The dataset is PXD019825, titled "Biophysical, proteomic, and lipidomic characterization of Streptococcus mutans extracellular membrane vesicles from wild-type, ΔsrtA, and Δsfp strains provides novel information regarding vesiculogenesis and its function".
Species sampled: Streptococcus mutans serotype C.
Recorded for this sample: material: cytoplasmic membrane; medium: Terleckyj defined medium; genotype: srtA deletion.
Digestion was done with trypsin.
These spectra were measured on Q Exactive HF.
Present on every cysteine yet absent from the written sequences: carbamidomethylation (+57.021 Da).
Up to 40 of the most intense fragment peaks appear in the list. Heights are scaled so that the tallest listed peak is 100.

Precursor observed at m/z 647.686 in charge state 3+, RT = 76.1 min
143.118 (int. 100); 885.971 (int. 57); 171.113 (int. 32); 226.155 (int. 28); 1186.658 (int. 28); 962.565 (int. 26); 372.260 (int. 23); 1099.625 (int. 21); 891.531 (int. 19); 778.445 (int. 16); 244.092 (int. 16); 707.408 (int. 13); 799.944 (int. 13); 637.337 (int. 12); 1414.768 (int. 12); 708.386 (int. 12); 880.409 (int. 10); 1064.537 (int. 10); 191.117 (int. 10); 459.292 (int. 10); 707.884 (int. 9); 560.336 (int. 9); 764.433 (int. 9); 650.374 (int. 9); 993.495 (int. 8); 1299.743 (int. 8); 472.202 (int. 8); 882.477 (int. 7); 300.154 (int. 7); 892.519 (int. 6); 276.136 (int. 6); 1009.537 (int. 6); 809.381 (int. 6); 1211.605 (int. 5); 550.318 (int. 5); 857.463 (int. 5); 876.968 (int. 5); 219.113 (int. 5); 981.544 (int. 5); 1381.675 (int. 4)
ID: AVGDALDLSHALAFTSPKK (high, 99%)
Formula: C87H141N23O27 | Protein match: L-lactate dehydrogenase (ldh, P26283) | Residues: 47-65 | Protein's organism: Streptococcus mutans | Order taken from the database: A1-V2, P17-K19
Interpreted peaks:
143.118 → a2
171.113 → b2
191.117 → int AF-CO
219.113 → int AF
226.155 → int PK
244.092 → int GDA
300.154 → int DAL
372.260 → y3
459.292 → y4
550.318 → y10++
560.336 → y5
650.374 → y12++
707.408 → y6
707.884 → y13++
708.386 → y13++ M+1
764.433 → y14++
778.445 → y7
799.944 → y15++
857.463 → y16++
876.968 → y17-H2O++
885.971 → y17++
891.531 → y8
962.565 → y9
1099.625 → y10
1186.658 → y11
1299.743 → y12
1414.768 → y13